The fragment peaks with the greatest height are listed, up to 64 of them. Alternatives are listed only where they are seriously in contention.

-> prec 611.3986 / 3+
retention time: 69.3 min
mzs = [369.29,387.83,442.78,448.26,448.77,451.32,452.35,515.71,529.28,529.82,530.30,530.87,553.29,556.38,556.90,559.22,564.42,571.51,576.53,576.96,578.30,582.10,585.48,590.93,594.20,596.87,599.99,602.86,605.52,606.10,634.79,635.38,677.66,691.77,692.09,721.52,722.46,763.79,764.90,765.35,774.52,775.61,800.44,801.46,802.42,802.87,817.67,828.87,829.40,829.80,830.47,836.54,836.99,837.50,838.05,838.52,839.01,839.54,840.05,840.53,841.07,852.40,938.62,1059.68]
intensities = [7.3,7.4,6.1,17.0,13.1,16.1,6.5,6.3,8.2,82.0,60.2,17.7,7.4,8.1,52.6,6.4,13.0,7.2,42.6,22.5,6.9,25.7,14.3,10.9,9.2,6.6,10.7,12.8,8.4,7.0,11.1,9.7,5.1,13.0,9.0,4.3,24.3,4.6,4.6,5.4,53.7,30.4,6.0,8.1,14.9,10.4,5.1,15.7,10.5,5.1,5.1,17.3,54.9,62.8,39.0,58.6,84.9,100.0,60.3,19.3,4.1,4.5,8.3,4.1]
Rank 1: [TMTpro]-K[TMTpro]SAYPLLK[TMTpro], probability 90%
PTMs: a TMTpro tag on the N-terminus, a TMTpro tag on K1 and a TMTpro tag on K8
Elemental formula: C68[13C]21H149N13[15N]6O20
Calculated monoisotopic mass: 1831.1753 Da
From protein: UPF0182 protein KY5_5326 (KY5_5326, A0A291QFT9)
Peak assignments: 451.32 = y1, 564.42 = y2, 677.66 = y3, 774.52 = y4, 387.83 = y4^2+, 369.29 = b1^2+, 448.26 = b3^2+, 529.82 = b4^2+, 578.30 = b5^2+, 634.79 = b6^2+, 691.77 = b7^2+, 605.52 = precursor-H2O^3+, 452.35 = y1 13C, 775.61 = y4 13C

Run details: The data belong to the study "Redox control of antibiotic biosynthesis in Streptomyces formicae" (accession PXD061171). The analysed material came from Streptomyces formicae. Sample details: material: whole-cell biomass; medium: SFM agar; time: 5 days growth. For digestion, trypsin was used. MS instrument: Orbitrap Eclipse | fragmentation: CID. Fragment m/z values are accurate only to about 0.5.